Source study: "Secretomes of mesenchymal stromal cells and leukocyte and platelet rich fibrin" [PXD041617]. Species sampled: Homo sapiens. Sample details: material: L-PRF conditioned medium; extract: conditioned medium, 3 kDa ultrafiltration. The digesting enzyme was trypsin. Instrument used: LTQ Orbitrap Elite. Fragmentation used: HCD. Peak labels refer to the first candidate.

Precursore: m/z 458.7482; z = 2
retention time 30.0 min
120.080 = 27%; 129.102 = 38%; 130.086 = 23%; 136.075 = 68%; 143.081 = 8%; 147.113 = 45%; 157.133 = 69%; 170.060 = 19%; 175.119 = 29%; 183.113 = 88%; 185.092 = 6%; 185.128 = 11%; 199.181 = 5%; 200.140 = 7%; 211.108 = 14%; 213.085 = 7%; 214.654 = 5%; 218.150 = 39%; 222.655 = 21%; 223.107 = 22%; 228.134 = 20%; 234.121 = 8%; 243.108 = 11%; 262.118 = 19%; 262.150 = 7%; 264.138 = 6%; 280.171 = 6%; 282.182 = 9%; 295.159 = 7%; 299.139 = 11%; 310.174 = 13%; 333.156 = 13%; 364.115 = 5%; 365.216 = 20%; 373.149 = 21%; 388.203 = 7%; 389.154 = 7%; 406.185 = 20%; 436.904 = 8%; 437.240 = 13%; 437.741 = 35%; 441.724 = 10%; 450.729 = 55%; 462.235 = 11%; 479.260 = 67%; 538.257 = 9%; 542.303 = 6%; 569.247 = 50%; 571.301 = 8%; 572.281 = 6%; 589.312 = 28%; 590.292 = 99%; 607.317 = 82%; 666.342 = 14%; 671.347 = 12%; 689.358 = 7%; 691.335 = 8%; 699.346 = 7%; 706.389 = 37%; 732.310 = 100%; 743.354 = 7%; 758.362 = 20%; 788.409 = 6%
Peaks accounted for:
147.113 y1
218.150 y2
365.216 y3
479.260 y4
607.317 y5
706.389 y6
211.108 b2
310.174 b3
699.346 b6
129.102 y1-18
130.086 y1-17
200.140 y2-18
462.235 y4-17
590.292 y5-17
689.358 y6-17
183.113 a2
282.182 a3
671.347 a6
228.134 internal-VQ
243.108 internal-QN
262.118 internal-NF
333.156 internal-NFA
120.080 immonium F
Sequence: [-18.0106]-EVVQNFAK (confidence 0.75) / other (confidence 0.25)
Measured neutral mass: 915.482 Da